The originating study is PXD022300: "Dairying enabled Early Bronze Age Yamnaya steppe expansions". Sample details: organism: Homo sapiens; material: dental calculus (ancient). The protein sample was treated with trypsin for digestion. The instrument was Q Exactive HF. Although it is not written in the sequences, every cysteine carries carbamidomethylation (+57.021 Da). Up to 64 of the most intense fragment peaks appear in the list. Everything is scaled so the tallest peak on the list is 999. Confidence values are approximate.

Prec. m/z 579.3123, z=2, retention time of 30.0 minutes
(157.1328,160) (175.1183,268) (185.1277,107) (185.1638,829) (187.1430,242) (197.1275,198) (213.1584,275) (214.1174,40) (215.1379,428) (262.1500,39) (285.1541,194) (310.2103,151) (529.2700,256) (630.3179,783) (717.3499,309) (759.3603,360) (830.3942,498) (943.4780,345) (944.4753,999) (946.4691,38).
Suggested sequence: LTLAETGPAER
Confidence: near certain
Theoretical neutral mass: 1156.6088 Da
Precursor mass error: +1.1 ppm
Bond coverage: 6 of 10
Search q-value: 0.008
Assigned peaks:
internal LA-CO 157.1328
y1 175.1183
internal LA 185.1277
a2 187.1430
b2-H2O 197.1275
b2 215.1379
b3-H2O 310.2103
y5 529.2700
y6 630.3179
y7 759.3603
y8 830.3942
y9 943.4780